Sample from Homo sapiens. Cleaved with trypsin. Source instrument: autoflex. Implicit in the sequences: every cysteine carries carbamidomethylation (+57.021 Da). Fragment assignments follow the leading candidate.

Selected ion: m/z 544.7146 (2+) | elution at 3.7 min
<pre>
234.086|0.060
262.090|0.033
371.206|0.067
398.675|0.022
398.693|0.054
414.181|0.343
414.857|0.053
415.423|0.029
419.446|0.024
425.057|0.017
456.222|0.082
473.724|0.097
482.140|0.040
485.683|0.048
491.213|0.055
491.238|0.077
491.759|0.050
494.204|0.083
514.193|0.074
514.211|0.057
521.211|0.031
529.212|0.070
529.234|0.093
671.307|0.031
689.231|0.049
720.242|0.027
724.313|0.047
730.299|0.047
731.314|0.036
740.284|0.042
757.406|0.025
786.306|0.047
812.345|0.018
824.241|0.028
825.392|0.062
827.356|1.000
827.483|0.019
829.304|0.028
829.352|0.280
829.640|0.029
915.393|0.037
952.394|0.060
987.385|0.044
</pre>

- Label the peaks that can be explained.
  * 529.234 = y4
* 730.299 = y6 +SN
* 827.356 = y7 +P
* 414.181 = y7++
* 987.385 = y8 +C
* 494.204 = y8++
* 262.090 = b2 +TC
* 720.242 = b6
* 485.683 = y8-NH3++

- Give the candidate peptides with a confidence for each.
  1) TCPSNCHGR (near certain, 99%)

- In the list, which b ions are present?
  b2 and b6.

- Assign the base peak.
  Assignment for m/z 827.356: y7, i.e. the last 7 residues (PSNCHGR), charge 1+.

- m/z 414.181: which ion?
  Ion y7++ is the peak at m/z 414.181: the last 7 residues (PSNCHGR), charge 2+.